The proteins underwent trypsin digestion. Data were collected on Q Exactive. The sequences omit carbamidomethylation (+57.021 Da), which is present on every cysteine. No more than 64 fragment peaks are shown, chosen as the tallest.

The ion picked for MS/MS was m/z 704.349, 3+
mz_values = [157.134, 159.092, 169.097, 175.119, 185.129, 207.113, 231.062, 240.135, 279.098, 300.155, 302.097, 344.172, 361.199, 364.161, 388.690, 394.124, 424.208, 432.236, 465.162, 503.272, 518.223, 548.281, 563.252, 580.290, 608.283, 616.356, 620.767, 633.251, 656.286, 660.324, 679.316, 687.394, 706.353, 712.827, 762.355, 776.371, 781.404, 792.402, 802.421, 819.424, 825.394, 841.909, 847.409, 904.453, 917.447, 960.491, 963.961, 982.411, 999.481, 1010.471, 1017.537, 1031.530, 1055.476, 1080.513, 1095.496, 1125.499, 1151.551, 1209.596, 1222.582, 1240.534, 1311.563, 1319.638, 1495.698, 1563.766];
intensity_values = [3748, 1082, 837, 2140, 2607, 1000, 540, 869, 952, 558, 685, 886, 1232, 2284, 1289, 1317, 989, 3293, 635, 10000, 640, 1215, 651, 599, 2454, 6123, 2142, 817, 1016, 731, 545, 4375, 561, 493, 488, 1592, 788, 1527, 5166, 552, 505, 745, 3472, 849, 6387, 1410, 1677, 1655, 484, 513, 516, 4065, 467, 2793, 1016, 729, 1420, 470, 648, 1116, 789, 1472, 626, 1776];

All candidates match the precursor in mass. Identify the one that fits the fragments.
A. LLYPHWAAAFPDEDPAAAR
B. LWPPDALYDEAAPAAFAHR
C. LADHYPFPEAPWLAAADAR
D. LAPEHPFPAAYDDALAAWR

Which one? D, LAPEHPFPAAYDDALAAWR. Matched b and y ions per candidate: 2 for A, 2 for B, 6 for C and 23 for D.

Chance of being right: 99%
Matched peaks: 157.134 [a(2)+], 159.092 [W immonium], 169.097 [internal AP], 175.119 [y(1)+], 185.129 [b(2)+], 231.062 [internal DD], 240.135 [internal PAA], 279.098 [internal YD], 300.155 [internal DAL], 302.097 [internal DDA], 344.172 [y(2)-NH3+], 361.199 [y(2)+], 364.161 [internal PEH], 394.124 [internal YDD], 432.236 [y(3)+], 465.162 [internal AYDD], 503.272 [y(4)+], 518.223 [internal PAAYD], 548.281 [b(5)+], 608.283 [internal PEHPF], 616.356 [y(5)+], 633.251 [internal PAAYDD], 660.324 [y(12)++], 687.394 [y(6)+], 712.827 [b(13)++], 792.402 [b(7)+], 802.421 [y(7)+], 841.909 [y(15)-H2O++], 917.447 [y(8)+], 960.491 [b(9)+], 963.961 [y(17)++], 999.481 [y(18)++], 1031.530 [b(10)+], 1080.513 [y(9)+], 1151.551 [y(10)+], 1222.582 [y(11)+], 1319.638 [y(12)+], 1495.698 [b(14)+], 1563.766 [y(14)+]